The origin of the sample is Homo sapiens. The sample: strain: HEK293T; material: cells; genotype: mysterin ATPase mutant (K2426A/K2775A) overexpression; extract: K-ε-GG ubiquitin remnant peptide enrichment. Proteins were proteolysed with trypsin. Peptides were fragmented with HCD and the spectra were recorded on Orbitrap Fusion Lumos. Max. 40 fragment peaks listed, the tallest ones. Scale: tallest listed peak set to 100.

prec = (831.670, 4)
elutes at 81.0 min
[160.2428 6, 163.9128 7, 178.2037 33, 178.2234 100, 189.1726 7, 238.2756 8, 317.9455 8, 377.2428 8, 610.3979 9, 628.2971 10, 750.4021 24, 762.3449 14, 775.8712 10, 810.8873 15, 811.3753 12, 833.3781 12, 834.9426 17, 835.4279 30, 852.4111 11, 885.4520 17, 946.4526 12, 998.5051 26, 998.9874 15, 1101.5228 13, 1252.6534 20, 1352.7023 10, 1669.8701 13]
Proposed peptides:
* [Acetyl]-SK[GG]QQPTQFINPETPGYVGFANLPNQVHR (prob. 90%)
PTMs: acetylation on the N-terminus and a diglycine remnant of ubiquitin on K2
Chemical formula: C148H223N43O45
Theoretical neutral mass: 3322.6483 Da
Explained intensity: 27%
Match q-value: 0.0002
Source protein: Septin-2 (SEPTIN2, Q15019)
Position in protein: 2-29
Taxon: Homo sapiens
Precursor neutral mass: 3322.651 Da
Order not shown by the fragments: S1-Q4, P5-F8, I9-N10, P11-E12, P14-V17, G18-L22, P23-R28
Peak labels: 628.30 b4+, 750.40 y6+, 834.94 y15++, 885.45 y16++, 998.51 y18++, 1101.52 b8+, 1252.65 y11+